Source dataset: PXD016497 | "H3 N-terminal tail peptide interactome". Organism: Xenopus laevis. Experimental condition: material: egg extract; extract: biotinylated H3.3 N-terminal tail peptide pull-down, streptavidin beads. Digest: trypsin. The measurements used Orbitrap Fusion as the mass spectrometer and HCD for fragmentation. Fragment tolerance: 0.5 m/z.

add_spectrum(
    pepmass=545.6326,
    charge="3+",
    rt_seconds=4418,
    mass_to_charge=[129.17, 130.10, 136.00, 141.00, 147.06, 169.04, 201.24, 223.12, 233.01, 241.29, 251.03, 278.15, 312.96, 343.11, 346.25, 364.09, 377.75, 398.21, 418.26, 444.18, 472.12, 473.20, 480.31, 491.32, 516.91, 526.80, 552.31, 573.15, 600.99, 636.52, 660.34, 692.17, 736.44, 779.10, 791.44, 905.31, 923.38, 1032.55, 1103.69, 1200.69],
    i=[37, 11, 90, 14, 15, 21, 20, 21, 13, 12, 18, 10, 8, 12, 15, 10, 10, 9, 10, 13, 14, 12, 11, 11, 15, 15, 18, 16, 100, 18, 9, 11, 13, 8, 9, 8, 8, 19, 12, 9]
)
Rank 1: YSLAPAAEELKALMK (99%)
Modified residues: none | Calculated monoisotopic mass: 1633.8749 Da | Error: +0.6 ppm | Matched intensity: 63% | Backbone bonds with an ion: 8 of 14 | Protein match: Phosphoglycerate kinase (pgk1.L, Q6DD48) | Location: 76-90 | Stretches of unproven order: A7-L13
Annotation: 147.06: y1 | 278.15: y2 | 1032.55: y9 | 516.91: y9++ | 1103.69: y10 | 552.31: y10++ | 1200.69: y11 | 600.99: y11++ | 636.52: y12++ | 491.32: y14+++ | 251.03: b2 | 364.09: b3 | 129.17: y1-H2O | 444.18: y4-H2O | 233.01: b2-H2O | 346.25: b3-H2O | 223.12: a2 | 136.00: imm Y